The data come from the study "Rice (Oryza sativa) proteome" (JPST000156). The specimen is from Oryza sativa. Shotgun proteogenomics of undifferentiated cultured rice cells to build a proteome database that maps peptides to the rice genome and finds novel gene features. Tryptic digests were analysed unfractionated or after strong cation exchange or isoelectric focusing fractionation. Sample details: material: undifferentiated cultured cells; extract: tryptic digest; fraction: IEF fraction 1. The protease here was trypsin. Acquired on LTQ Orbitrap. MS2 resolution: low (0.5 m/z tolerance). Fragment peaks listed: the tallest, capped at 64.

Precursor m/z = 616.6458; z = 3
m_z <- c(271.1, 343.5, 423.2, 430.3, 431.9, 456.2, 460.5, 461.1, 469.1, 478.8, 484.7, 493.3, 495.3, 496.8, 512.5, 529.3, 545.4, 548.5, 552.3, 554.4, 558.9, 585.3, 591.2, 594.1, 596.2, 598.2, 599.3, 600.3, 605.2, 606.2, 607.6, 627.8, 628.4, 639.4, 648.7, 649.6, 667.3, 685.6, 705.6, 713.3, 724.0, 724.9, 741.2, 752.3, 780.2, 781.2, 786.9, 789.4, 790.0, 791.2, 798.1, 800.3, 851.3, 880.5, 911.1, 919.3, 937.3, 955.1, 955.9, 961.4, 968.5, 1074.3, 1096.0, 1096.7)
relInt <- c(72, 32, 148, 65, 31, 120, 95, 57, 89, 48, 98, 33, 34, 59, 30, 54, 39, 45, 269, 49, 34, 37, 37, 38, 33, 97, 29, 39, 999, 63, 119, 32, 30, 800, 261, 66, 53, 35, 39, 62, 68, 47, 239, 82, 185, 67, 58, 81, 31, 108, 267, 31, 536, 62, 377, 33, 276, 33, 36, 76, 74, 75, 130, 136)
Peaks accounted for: 271.1 b3 | 423.2 y3 | 456.2 b9++ | 469.1 y8++ | 484.7 b10++ | 529.3 b5 | 552.3 y4 | 554.4 y10++ | 605.2 b12++ | 628.4 b6 | 639.4 y5 | 648.7 b13++ | 741.2 b7 | 752.3 y6 | 780.2 b8-H2O or y14-H2O++ | 786.9 b15++ | 789.4 y14++ | 798.1 b8 | 851.3 b16++ | 880.5 y7 | 937.3 y8 | 968.5 b10 | 1096.7 b11
Matches: {"NGVEEVLGLGQLSEFEK": "99%"}
Elemental formula: C81H130N20O29 | Error: -8.5 ppm | Backbone bonds with an ion: 13 of 16 | Protein's organism: Oryza sativa | Observed mass: 1846.916 Da | Residues whose order the peaks leave open: N1-V3